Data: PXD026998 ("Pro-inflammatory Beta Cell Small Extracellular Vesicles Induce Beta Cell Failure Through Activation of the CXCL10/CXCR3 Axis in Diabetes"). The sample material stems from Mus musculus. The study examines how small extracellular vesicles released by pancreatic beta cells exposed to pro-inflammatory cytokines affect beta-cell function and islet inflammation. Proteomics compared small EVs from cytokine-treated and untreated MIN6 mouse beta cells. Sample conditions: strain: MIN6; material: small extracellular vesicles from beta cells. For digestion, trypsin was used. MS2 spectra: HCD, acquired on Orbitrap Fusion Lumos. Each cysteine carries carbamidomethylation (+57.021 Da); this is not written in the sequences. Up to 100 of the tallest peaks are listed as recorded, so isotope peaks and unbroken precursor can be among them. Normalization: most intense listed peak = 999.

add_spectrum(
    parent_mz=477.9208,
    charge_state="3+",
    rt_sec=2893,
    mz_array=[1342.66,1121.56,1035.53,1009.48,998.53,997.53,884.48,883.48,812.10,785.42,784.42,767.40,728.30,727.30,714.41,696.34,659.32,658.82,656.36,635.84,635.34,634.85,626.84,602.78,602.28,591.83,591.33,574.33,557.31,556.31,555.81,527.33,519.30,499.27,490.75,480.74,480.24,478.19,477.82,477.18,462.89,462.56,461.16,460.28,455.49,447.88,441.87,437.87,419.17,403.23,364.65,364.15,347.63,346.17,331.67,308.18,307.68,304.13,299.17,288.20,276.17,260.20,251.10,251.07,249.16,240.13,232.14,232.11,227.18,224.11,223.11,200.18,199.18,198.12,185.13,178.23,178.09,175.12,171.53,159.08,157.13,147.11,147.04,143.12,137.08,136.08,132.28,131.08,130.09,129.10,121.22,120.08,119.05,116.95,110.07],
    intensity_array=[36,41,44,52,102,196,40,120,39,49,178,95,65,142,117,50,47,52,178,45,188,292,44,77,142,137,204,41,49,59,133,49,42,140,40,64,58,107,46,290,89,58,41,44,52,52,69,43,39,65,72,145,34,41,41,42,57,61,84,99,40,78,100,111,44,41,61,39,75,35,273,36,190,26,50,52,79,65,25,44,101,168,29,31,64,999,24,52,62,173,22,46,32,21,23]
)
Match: YSALNVQHQMLK - 0.99
Modifications: none
Elemental formula: C63H102N18O18S
Monoisotopic mass: 1430.7340 Da
Explained intensity: 52%
Cleavages seen: 10 of 11
Organism: Mus musculus
Precursor neutral mass: 1430.741 Da
Ion assignments: imm Y (136.08) | y_11++ (634.85) | a_2 (223.11) | y_10++ (591.33) | y_8 (997.53) | y_5 (656.36) | y_6 (784.42) | y_1-H2O (129.10) | y_1 (147.11) | y_8++ (499.27) | y_10++ M+1 (591.83) | y_9++ (555.81) | y_7 (883.48) | y_8 M+1 (998.53) | internal AL-CO (157.13) | b_2 (251.10) | y_6-NH3 (767.40) | internal ALN (299.17) | y_2 (260.20) | imm Y M+1 (137.08) | y_1-NH3 (130.09) | b_3-H2O (304.13) | y_9++ M+1 (556.31) | internal SA-CO (131.08) | internal AL (185.13) | y_6 M+1 (785.42) | internal SA (159.08) | y_4 (519.30) | y_8-NH3++ (490.75) | y_7 M+1 (884.48) | a_2 M+1 (224.11) | imm H (110.07)